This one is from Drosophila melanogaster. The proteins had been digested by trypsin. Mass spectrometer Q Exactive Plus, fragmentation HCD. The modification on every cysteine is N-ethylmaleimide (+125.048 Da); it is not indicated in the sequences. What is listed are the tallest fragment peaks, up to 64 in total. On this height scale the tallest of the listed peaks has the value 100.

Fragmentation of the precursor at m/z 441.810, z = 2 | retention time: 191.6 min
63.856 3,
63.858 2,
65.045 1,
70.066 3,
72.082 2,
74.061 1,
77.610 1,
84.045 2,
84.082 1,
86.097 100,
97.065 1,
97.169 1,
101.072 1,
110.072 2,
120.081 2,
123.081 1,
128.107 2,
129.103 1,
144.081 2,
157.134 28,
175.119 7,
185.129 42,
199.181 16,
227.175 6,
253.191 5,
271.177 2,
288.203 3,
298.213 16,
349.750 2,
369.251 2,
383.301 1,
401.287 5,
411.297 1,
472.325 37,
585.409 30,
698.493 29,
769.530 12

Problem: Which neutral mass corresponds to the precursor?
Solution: 881.605 Da, i.e. (m/z − 1.00728) × 2.

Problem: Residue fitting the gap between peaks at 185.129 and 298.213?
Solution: Peak-to-peak difference 113.084; matches leucine or isoleucine (L/I), residue mass 113.084.

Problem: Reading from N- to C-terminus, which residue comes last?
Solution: That is arginine (R).

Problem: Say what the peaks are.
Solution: y1+ +R (175.12); y2+ +L (288.20); y3+ +L (401.29); y4+ +A (472.33); y5+ +I (585.41); y6+ +L (698.49); y6++ (349.75); y7+ +A (769.53); b2+ +LA (185.13); b3+ +L (298.21); b4+ +I (411.30); y2-NH3+ (271.18); a2+ (157.13); a4+ (383.30); LI-CO internal (199.18); LI internal (227.18); ALIA internal (369.25); immonium L/I (86.10)

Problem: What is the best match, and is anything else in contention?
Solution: LALIALLR, 99%

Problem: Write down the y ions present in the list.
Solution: y1, y2, y3, y4, y5, y6 and y7.